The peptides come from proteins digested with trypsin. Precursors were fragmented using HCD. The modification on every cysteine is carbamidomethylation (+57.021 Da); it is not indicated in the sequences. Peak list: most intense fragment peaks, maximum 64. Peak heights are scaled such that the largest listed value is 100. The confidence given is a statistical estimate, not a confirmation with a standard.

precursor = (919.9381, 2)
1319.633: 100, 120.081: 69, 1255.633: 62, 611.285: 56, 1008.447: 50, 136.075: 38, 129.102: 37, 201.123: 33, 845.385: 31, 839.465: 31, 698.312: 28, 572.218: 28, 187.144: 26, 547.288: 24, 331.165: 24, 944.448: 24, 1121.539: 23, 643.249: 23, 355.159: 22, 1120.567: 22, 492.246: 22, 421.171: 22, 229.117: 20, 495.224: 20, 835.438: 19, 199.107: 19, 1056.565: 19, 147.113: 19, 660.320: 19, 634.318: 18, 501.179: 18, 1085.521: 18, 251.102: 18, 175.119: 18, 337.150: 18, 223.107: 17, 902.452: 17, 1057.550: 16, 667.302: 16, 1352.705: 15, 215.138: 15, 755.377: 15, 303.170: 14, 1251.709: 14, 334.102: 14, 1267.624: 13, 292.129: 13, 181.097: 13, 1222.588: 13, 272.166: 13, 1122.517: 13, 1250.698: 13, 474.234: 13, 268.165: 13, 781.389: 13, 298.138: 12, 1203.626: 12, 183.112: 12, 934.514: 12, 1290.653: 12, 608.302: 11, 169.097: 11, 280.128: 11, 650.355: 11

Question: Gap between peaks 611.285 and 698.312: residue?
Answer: Taking the difference yields 87.027, in agreement with serine (S), residue mass 87.032.

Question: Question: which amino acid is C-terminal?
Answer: It is lysine (K).

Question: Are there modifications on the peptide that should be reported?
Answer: Yes. Reportable: oxidation on M13.

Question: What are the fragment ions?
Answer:
147.113 y1+
611.285 y5+
698.312 y6+
845.385 y7+
1008.447 y8+
1121.539 y9+
1222.588 y10+
1319.633 y11+
660.320 y11++
229.117 b2+
129.102 y1-H2O+
547.288 y5-CH4SO+
634.318 y6-CH4SO+
781.389 y7-CH4SO+
944.448 y8-CH4SO+
1255.633 y11-CH4SO+
298.138 b3-H2O+
355.159 b4-H2O+
201.123 a2+
292.129 internal SGF
495.224 internal YFSP
120.081 immonium F
136.075 immonium Y

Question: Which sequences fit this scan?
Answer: EVSGFPTIYFSPM(ox)YGK - confident

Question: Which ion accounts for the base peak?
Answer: m/z 1319.633 is due to y11+, that is, the last 11 residues (PTIYFSPMYGK), charge 1+.

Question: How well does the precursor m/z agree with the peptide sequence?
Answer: The computed m/z is 919.9371; the error is therefore +1.1 ppm.

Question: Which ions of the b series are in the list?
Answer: b2.